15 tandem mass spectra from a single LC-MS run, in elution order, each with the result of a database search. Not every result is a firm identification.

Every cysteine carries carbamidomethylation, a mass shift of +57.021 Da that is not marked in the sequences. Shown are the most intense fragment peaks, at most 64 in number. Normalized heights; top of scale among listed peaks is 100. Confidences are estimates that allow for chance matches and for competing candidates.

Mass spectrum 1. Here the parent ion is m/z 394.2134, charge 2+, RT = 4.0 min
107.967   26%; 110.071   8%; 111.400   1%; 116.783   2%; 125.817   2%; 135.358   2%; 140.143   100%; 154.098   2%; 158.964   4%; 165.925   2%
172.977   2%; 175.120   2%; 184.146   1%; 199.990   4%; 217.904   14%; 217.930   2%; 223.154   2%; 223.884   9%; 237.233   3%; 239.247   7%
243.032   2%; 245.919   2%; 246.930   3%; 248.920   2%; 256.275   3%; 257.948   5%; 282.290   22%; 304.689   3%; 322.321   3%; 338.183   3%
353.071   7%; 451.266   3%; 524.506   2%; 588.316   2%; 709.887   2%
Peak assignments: none
ID: unassigned

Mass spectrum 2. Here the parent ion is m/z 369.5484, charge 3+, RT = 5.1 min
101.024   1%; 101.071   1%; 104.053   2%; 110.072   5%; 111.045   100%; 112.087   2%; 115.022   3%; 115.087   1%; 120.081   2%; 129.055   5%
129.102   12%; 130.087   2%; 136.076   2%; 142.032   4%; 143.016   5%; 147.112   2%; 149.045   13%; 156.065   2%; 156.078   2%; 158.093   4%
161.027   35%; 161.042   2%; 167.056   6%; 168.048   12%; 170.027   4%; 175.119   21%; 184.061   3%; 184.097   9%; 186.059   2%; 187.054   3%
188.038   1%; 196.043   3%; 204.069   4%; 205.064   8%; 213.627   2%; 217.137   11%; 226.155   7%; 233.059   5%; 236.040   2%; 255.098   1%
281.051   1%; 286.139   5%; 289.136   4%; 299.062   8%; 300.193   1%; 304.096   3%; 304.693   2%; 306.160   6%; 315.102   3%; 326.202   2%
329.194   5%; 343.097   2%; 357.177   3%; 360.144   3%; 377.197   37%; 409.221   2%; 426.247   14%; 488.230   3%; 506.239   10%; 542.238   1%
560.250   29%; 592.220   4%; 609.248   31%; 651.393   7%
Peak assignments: y1 175.119, y4 426.247, y6 651.393, y3 329.194, y1-NH3 158.093, b3 357.177, y4^2 213.627, imm. R-NH3 112.087, y4-NH3 409.221, y6^2 326.202, a2 101.071
ID: AGK[Succinyl]VPKPGPR - toss-up, 60%; something else - toss-up, 40%

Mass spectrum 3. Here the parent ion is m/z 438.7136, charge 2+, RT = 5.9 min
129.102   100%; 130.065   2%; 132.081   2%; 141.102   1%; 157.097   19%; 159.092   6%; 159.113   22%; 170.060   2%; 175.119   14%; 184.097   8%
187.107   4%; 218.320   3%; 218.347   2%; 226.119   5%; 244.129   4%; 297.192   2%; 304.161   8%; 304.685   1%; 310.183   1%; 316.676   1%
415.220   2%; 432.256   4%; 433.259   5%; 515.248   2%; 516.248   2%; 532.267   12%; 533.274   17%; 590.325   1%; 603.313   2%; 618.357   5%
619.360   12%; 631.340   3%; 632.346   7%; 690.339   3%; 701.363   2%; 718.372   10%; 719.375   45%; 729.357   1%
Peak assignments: none
ID: no confident match

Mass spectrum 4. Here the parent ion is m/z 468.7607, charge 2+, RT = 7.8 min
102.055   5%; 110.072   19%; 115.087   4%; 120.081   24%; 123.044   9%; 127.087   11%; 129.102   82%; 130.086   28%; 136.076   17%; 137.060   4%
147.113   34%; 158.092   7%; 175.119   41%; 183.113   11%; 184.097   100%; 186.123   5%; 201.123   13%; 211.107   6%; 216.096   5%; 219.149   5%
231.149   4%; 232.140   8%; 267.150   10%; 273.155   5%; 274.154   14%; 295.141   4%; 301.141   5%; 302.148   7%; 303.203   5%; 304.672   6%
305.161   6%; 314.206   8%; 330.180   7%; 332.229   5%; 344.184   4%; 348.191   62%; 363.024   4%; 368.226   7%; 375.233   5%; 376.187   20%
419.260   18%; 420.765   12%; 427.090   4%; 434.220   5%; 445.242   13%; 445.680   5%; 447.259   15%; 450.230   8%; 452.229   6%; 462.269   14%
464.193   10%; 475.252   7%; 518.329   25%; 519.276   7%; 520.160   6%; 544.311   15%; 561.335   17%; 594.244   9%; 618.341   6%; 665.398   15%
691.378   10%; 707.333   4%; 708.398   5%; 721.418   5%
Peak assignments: a2 348.191, y1 175.119, imm. F 120.081, b2 376.187, y5 561.335, a3 447.259, y5-NH3 544.311, y4 462.269, a1 201.123, y4-NH3 445.242, y6-NH3 691.378, y1-NH3 158.092, b3 475.252, y6 708.398, y3 375.233
ID: K[Succinyl]FVSSIR - likely, 80%; something else - long shot, 20%

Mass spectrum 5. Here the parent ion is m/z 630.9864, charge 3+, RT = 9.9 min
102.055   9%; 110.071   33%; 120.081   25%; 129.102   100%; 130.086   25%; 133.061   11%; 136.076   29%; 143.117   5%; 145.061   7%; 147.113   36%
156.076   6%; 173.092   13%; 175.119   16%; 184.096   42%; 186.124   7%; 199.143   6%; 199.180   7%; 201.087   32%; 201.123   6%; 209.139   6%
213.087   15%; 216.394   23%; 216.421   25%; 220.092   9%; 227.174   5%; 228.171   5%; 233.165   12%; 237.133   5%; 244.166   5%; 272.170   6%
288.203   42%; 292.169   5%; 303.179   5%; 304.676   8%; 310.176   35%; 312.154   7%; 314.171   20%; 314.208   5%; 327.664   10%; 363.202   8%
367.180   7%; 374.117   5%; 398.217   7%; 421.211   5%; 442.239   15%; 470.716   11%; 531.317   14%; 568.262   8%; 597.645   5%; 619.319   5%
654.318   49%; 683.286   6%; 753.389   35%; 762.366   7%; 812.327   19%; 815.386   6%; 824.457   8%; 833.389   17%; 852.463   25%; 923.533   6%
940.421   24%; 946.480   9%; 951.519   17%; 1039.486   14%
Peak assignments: none
ID: unassigned

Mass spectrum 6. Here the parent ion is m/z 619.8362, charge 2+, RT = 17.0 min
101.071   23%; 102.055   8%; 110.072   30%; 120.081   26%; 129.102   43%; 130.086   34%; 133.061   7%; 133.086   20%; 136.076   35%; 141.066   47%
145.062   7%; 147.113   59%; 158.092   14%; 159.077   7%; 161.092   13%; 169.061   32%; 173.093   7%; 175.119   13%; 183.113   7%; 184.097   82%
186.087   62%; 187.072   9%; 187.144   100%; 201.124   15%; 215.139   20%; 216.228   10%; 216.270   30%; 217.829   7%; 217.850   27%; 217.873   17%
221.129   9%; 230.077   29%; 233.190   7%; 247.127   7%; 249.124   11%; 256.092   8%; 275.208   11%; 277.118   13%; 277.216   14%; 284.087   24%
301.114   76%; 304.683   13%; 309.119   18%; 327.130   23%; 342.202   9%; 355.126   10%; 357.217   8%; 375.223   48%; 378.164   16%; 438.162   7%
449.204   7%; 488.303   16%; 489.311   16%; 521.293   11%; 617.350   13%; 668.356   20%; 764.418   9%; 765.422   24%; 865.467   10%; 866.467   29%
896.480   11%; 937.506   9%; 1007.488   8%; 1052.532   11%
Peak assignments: a2 187.144, y1 147.113, y1-H2O 129.102, y1-NH3 130.086, imm. F 120.081, imm. Q 101.071, y6 668.356, b2 215.139, y5 521.293, y7 896.480
ID: TLQK[Succinyl]FSSTVK - likely, 80%; something else - long shot, 20%

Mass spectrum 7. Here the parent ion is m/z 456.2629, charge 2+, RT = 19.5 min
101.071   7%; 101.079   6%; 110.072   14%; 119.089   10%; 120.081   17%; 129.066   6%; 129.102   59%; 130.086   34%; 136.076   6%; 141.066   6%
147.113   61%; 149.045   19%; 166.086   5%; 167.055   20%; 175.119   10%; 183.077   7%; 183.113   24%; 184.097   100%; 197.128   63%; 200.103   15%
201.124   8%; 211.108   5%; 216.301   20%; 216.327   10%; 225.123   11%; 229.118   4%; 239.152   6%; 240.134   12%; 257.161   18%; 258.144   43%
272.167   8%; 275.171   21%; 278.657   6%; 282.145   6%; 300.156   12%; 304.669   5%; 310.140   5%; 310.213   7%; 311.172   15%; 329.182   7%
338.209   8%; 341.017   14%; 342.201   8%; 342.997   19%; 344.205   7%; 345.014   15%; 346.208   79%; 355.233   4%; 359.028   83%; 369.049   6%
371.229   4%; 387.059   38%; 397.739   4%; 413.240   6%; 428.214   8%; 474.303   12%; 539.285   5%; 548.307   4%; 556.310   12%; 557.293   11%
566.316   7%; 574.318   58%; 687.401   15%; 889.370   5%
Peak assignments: y3 346.208, a2 197.128, y1 147.113, y1-H2O 129.102, y4 574.318, y2-NH3 258.144, y1-NH3 130.086, y2 275.171, y2-H2O 257.161, y5 687.401, y4-H2O 556.310, y4-NH3 557.293, b2 225.123, K[Succinyl]AQ internal 428.214, b3 338.209, b4 566.316, y3-NH3 329.182, imm. Q 101.071, y5^2 344.205, a3 310.213, IK[Succinyl]A internal 413.240, b4-H2O 548.307
ID: [Gln->pyro-Glu]-QLIK[Succinyl]AQK - very likely, 85%; something else - long shot, 15%

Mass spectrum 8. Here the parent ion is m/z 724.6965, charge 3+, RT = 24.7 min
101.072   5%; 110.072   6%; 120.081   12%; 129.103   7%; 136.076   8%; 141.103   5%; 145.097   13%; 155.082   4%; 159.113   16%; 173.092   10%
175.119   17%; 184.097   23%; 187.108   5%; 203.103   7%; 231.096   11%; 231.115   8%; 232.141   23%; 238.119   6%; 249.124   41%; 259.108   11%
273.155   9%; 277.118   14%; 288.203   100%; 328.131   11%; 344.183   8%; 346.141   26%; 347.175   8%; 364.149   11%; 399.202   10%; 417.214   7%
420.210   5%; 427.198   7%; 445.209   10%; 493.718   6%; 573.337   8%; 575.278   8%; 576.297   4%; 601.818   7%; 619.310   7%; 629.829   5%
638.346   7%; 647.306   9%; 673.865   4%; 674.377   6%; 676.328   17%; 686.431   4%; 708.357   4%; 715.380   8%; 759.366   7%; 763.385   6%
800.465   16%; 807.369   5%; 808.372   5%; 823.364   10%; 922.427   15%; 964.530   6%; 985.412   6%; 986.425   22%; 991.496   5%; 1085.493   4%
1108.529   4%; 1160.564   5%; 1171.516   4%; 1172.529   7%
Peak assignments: none
ID: none found

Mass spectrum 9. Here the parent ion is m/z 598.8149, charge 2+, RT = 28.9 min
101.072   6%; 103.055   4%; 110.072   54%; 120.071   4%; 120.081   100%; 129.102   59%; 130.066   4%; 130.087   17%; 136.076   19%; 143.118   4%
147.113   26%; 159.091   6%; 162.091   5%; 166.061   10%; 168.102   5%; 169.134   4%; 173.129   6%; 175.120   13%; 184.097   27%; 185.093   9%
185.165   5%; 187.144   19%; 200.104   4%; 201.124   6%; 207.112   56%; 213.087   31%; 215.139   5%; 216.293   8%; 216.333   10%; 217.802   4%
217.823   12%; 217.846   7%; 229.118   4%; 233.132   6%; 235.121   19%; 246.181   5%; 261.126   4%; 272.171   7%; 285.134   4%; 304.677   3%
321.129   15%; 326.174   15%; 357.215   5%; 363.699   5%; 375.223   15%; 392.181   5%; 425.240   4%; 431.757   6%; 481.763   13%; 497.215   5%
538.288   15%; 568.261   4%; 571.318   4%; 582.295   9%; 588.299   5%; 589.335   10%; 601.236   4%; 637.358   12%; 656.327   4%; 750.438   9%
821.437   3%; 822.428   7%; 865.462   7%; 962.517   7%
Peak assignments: imm. F 120.081, y1-H2O 129.102, a2 207.112, y1 147.113, imm. Y 136.076, y1-NH3 130.087, y2 375.223, y3 538.288, y7^2 481.763, y4 637.358, y5 750.438, y7 962.517, y6 865.462, PDIVY internal 588.299, y2-H2O 357.215, PDIV internal 425.240
ID: SFPDIVYK[Succinyl]K - near certain, 98%

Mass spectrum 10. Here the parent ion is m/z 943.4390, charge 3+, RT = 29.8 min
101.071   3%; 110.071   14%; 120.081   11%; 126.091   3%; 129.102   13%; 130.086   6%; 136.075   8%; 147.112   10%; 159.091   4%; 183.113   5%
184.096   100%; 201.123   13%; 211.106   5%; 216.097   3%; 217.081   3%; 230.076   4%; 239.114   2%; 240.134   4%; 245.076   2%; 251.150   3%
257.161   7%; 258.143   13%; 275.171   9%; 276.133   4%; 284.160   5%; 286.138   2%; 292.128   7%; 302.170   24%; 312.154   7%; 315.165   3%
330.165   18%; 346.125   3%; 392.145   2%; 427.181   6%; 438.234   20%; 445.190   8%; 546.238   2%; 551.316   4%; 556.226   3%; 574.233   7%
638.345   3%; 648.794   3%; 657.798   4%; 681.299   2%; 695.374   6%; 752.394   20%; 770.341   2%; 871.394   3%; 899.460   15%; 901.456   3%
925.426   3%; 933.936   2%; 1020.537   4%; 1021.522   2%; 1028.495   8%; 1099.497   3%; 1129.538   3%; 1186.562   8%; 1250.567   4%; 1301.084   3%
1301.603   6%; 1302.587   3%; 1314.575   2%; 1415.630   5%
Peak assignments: none
ID: no reliable match

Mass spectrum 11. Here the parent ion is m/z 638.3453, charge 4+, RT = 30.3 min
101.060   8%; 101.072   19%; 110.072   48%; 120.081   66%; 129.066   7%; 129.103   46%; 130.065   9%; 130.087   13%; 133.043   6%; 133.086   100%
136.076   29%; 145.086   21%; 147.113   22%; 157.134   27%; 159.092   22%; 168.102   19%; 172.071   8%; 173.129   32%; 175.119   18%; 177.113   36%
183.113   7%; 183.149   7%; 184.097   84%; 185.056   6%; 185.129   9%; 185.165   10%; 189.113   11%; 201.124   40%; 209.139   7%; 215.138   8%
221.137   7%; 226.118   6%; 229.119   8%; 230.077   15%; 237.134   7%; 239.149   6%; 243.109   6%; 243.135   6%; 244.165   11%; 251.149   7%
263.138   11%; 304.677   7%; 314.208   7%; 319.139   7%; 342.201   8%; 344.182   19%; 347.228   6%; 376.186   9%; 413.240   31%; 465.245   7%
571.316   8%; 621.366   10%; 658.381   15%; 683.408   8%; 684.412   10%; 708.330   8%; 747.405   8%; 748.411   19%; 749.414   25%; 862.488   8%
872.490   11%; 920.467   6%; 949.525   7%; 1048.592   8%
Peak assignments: imm. H 110.072, y1-H2O 129.103, imm. Y 136.076, y1 147.113, imm. Q 101.072, y6 658.381, b2 230.077, y1-NH3 130.087, y17^2 872.490, y9 1048.592, b5 708.330, y8 949.525, y3 347.228
ID: DNIK[Succinyl]HVPGGGSVQIVYKPVDLSK - very likely, 90%

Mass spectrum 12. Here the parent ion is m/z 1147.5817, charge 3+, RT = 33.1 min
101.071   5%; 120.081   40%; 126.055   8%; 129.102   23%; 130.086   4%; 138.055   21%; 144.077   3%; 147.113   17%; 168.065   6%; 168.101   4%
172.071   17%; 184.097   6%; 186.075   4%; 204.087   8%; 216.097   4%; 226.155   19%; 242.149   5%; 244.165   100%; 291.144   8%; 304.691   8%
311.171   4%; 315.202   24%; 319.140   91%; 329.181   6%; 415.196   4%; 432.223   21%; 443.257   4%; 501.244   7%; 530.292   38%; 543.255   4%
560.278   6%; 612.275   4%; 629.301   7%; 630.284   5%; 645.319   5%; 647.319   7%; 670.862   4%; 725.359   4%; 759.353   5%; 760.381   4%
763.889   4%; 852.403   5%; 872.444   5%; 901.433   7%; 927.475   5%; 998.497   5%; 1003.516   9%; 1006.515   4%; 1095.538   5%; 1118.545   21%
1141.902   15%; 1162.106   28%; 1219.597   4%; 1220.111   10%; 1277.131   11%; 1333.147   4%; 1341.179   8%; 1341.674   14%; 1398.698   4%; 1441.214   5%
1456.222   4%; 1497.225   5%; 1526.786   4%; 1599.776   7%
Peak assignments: none
ID: not identified

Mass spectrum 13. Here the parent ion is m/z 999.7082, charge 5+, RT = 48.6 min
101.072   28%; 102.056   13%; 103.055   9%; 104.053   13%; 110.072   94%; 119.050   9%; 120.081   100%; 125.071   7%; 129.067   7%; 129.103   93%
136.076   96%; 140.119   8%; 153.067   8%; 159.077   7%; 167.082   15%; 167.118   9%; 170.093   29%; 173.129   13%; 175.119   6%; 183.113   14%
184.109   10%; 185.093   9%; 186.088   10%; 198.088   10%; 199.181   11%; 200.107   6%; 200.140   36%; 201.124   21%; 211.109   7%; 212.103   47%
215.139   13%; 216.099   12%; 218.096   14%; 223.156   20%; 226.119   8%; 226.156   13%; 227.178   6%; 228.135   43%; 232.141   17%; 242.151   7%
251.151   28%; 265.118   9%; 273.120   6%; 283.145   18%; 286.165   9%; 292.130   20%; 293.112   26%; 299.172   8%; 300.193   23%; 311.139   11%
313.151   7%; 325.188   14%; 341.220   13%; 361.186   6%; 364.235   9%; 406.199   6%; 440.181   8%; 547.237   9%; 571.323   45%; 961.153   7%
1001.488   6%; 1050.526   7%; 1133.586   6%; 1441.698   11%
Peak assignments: none
ID: no confident match

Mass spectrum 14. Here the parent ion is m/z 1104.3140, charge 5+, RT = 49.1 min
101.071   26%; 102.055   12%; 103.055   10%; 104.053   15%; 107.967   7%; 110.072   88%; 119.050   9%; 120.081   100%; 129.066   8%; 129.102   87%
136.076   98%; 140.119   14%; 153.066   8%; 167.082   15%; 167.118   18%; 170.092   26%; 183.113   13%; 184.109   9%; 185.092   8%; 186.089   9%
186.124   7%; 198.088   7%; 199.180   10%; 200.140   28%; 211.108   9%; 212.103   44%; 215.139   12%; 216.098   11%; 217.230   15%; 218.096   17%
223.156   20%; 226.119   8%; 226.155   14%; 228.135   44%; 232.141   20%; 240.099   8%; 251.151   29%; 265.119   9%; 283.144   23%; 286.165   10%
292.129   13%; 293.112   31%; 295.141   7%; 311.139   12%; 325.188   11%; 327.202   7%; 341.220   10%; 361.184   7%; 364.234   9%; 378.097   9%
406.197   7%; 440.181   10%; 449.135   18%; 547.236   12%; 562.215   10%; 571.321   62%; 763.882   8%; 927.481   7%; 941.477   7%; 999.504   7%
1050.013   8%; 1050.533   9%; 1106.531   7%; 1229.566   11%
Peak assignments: none
ID: no reliable match

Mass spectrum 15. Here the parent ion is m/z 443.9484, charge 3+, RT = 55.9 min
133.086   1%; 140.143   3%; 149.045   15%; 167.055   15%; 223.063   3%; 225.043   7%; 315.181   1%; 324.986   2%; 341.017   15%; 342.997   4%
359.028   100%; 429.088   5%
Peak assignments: none
ID: unassigned

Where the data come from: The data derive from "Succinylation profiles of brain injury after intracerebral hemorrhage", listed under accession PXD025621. Source species: Mus musculus. Experimental condition: strain: C57BL/6; material: brain tissue; treatment: sham (saline injection); time: 3 days after surgery; extract: succinyllysine-enriched peptides. The digest was prepared with trypsin. These are HCD spectra acquired on Q Exactive HF.